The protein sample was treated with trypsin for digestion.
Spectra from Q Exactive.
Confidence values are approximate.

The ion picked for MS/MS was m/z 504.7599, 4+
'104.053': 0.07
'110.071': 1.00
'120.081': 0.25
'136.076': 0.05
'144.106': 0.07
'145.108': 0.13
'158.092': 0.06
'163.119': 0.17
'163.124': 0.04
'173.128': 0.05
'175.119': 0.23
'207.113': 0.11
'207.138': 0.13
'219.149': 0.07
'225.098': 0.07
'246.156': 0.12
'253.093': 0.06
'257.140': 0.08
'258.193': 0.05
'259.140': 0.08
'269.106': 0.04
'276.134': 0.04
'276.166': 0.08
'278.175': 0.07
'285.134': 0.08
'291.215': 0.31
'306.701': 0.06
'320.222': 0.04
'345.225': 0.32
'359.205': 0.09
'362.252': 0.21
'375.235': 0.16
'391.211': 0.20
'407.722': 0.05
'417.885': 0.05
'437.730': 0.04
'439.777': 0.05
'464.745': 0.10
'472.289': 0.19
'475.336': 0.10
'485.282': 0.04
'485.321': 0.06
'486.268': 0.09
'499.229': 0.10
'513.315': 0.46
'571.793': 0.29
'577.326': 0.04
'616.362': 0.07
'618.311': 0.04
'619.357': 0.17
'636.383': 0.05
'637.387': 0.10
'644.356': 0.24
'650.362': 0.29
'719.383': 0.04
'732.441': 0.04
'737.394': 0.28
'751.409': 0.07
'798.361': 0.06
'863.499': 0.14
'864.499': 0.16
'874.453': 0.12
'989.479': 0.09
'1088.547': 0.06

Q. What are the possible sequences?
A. [+144.1021]-TVPAMHFVDHSFQVTR - 99%

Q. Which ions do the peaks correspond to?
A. 175.119 is y1 | 276.166 is y2 | 375.235 is y3 | 650.362 is y5 | 737.394 is y6 | 874.453 is y7 | 437.730 is y7^2+ | 989.479 is y8 | 1088.547 is y9 | 618.311 is y10^2+ | 246.156 is b1 | 345.225 is b2 | 513.315 is b4 | 644.356 is b5 | 391.211 is b6^2+ | 464.745 is b7^2+ | 571.793 is b9^2+ | 158.092 is y1-NH3 | 259.140 is y2-NH3 | 485.282 is y4-H2O | 486.268 is y4-NH3 | 719.383 is y6-H2O | 485.321 is a4 | 616.362 is a5 | 225.098 is int. HS | 253.093 is int. DH | 257.140 is int. HF-CO | 269.106 is int. MH | 276.134 is int. FQ | 285.134 is int. HF | 499.229 is int. HFVD | 104.053 is imm M | 110.071 is imm H | 120.081 is imm F | 145.108 is intact tag